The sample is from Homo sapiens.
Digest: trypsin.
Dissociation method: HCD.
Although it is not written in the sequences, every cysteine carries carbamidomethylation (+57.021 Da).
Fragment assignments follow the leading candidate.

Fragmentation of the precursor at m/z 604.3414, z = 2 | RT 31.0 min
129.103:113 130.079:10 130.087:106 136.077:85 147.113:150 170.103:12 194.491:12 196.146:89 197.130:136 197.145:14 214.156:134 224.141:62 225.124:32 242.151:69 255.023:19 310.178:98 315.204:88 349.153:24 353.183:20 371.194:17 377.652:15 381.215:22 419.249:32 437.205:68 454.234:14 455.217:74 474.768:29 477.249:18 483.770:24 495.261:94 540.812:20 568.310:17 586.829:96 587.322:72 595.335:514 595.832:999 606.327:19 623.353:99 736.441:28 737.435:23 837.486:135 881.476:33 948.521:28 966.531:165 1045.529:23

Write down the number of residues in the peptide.
The peptide has 10 residues.

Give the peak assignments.
129.103: y1-18
130.087: y1-17
136.077: imm(Y)
147.113: y1
214.156: a2
224.141: b2-18
225.124: b2-17
242.151: b2
310.178: y2
349.153: int. NAY
353.183: b3-18
371.194: b3
381.215: y3
419.249: y7^2+
454.234: b4-18
455.217: b4-17
474.768: y8-18^2+
477.249: y4-18
483.770: y8^2+
495.261: y4
595.335: parent-18^2+
595.832: parent-17^2+
606.327: y5-17
623.353: y5
736.441: y6
837.486: y7
881.476: b8-17
948.521: y8-18
966.531: y8

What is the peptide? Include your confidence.
QLETLKNAYK
P(correct): 0.99